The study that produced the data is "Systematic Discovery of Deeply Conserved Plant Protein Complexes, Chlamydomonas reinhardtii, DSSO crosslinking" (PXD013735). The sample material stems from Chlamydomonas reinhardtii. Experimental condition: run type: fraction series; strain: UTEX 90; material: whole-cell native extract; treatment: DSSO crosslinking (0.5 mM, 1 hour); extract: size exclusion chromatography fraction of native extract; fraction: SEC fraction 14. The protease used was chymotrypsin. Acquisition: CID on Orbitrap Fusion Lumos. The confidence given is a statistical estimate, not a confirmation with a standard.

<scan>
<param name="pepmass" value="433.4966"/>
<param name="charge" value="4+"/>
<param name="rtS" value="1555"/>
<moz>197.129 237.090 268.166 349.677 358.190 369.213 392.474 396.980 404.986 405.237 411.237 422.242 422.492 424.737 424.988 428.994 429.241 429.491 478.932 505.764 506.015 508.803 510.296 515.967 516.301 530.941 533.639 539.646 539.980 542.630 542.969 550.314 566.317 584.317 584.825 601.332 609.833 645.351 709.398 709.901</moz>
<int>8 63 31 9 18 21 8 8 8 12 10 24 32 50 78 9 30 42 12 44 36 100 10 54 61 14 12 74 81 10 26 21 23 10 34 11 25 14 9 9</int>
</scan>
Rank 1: NAKKASDSRAAIRVPF
Conf.: probable, 90%
Elemental formula: C75H127N25O22; Error: -0.8 ppm; Intensity explained: 50%; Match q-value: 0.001; Protein's organism: Chlamydomonas reinhardtii
Interpreted peaks: y9++ = 508.803; y15+++ iso1 = 539.980; y15+++ = 539.646; y14+++ iso1 = 516.301; y14+++ = 515.967; p-NH3++++ iso1 = 429.491; p-NH3++++ = 429.241; y11++ = 609.833; y10++ = 566.317; b7++ = 358.190; y12++ = 645.351; y15++++ iso1 = 405.237; b7-NH3++ = 349.677; y13++ iso1 = 709.901; p-H2O++++ = 428.994; y13++ = 709.398; y15++++ = 404.986